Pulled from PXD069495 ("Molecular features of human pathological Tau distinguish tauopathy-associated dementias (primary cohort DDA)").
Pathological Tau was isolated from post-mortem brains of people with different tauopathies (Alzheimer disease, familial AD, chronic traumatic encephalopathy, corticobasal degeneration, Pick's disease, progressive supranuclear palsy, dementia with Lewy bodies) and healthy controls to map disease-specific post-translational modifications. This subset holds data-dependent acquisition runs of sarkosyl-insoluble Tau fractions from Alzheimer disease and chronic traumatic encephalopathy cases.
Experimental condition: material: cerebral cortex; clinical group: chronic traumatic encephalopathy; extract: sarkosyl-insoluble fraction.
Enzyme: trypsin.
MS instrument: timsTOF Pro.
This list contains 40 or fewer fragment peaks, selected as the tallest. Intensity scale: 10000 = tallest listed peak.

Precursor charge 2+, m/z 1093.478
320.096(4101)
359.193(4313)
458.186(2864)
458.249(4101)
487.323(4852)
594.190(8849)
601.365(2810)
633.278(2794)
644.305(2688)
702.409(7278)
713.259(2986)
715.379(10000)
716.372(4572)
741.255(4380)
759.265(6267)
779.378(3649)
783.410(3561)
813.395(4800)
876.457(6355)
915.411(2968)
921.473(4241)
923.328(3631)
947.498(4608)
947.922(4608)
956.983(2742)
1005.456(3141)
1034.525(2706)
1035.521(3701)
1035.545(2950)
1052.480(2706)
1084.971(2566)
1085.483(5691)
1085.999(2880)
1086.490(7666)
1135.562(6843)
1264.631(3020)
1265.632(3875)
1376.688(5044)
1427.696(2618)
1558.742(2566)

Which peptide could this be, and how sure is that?
EYGM(ox)DFYETSAC(pam)TNLNIK
Probability correct: 99%
Competing matches: none in contention

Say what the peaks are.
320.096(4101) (?)
359.193(4313) (?)
458.186(2864) (?)
458.249(4101) (?)
487.323(4852) (y_4)
594.190(8849) (b_5-H2O)
601.365(2810) (y_5)
633.278(2794) (?)
644.305(2688) (?)
702.409(7278) (y_6)
713.259(2986) (?)
715.379(10000) (?)
716.372(4572) (?)
741.255(4380) (b_6-H2O)
759.265(6267) (b_6)
779.378(3649) (y_13-NH3²⁺)
783.410(3561) (?)
813.395(4800) (?)
876.457(6355) (y_7)
915.411(2968) (?)
921.473(4241) (?)
923.328(3631) (?)
947.498(4608) (y_8)
947.922(4608) (?)
956.983(2742) (?)
1005.456(3141) (?)
1034.525(2706) (y_9)
1035.521(3701) (?)
1035.545(2950) (?)
1052.480(2706) (?)
1084.971(2566) (parent-NH3²⁺)
1085.483(5691) (?)
1085.999(2880) (?)
1086.490(7666) (?)
1135.562(6843) (y_10)
1264.631(3020) (y_11)
1265.632(3875) (y_11 isotope)
1376.688(5044) (?)
1427.696(2618) (y_12)
1558.742(2566) (?)

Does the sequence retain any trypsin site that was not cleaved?
It has none.

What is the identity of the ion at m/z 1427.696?
m/z 1427.696: y_12, the last 12 residues (YETSACTNLNIK), charge 1+.

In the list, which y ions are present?
y4, y5, y6, y7, y8, y9, y10, y11 and y12.

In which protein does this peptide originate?
Ras-related protein Rab-15 (RAB15, P59190), residues 142 to 159.